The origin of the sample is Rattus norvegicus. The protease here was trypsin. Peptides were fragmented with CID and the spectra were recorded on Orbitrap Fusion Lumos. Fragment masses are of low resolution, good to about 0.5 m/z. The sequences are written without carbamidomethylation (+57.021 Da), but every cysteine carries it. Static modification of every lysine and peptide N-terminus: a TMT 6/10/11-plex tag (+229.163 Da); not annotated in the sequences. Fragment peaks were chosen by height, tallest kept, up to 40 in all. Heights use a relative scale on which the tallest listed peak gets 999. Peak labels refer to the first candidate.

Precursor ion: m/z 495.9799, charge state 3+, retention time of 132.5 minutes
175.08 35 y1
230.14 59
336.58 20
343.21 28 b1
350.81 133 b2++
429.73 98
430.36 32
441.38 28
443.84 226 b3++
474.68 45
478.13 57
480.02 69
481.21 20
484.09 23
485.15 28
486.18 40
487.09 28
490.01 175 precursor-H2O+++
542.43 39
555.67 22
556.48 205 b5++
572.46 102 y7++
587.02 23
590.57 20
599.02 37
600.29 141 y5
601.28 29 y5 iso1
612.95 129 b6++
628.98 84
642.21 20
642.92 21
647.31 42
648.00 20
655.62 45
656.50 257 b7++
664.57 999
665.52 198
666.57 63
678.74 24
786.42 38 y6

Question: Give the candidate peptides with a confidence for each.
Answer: LKWPQLSR, high

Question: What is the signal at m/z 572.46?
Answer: Identity of m/z 572.46: y7++ - the last 7 residues (KWPQLSR), charge 2+.